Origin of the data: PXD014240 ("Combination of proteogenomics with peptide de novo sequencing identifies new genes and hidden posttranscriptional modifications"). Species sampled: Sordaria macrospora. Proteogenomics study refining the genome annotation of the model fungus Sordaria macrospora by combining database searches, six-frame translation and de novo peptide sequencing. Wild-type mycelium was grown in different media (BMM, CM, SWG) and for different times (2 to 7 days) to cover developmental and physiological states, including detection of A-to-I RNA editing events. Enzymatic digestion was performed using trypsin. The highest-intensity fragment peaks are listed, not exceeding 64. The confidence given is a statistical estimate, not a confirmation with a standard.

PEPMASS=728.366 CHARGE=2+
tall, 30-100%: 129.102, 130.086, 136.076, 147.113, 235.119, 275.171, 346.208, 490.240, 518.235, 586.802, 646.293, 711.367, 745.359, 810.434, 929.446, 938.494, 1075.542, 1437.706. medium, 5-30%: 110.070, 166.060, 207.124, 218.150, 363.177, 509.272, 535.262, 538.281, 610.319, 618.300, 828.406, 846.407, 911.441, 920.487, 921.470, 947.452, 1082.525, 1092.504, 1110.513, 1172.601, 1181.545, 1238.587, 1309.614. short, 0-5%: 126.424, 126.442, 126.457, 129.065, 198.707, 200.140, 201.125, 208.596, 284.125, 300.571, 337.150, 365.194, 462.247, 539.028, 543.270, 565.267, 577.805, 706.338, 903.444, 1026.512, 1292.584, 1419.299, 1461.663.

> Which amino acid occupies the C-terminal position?
That is lysine (K).

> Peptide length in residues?
The peptide is 14 residues long.

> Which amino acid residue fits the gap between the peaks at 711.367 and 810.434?
Observed 99.067, residue mass 99.068, matched to valine (V).

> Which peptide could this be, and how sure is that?
1. [Gln->pyro-Glu]-QATPHQVTTYAGAK	0.99

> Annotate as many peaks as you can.
147.11: y1, 218.15: y2, 275.17: y3, 346.21: y4, 509.27: y5, 610.32: y6, 711.37: y7, 810.43: y8, 938.49: y9, 1075.54: y10, 538.28: y10++, 1172.60: y11, 586.80: y11++, 284.13: b3, 518.24: b5, 646.29: b6, 745.36: b7, 846.41: b8, 947.45: b9, 1110.51: b10, 1181.55: b11, 1238.59: b12, 1309.61: b13, 129.10: y1-H2O, 130.09: y1-NH3, 200.14: y2-H2O, 201.13: y2-NH3, 920.49: y9-H2O, 921.47: y9-NH3, 577.81: y11-H2O++, 828.41: b8-H2O, 929.45: b9-H2O, 1092.50: b10-H2O, 1292.58: b13-NH3, 490.24: a5, 618.30: a6, 1082.53: a10, 129.07: int(AG), 207.12: int(PH-CO), 235.12: int(PH), 363.18: int(PHQ), 365.19: int(HQV), 462.25: int(PHQV), 110.07: imm H, 136.08: imm Y

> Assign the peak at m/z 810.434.
At m/z 810.434 the ion is y8, which denotes the last 8 residues (VTTYAGAK), charge 1+.